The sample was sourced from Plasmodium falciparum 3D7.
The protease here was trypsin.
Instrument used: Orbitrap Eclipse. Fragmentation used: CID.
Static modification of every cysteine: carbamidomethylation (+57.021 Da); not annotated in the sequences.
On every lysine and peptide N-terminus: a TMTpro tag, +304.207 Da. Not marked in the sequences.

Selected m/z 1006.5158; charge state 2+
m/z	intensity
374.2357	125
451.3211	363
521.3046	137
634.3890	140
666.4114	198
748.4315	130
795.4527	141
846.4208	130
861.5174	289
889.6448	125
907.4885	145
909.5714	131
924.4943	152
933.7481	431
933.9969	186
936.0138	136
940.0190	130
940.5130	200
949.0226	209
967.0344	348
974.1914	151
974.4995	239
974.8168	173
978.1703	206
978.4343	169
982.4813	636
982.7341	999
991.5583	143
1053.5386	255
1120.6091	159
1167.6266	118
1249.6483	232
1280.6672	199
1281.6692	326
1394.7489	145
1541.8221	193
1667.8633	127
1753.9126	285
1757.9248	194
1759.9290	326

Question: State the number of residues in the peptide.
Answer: Residues: 11.

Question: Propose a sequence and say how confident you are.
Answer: S[Phospho]FINIEEENTK
Est. probability: 99%

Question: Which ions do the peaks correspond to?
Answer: y1 at 451.3211, y3 at 666.4114, y4 at 795.4527, y5 at 924.4943, y6 at 1053.5386, y8 at 1280.6672, b2-98 at 521.3046, b3-98 at 634.3890, b4-98 at 748.4315, b5-98 at 861.5174

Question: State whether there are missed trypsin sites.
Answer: No, none.

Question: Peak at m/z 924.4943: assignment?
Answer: The identity of the m/z 924.4943 peak is y5: the last 5 residues (EENTK), charge 1+.

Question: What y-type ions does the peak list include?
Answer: y1, y3, y4, y5, y6 and y8.

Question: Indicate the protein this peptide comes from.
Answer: Zinc finger protein, putative (PF3D7_0519600, Q8I3R4), residues 33 to 43.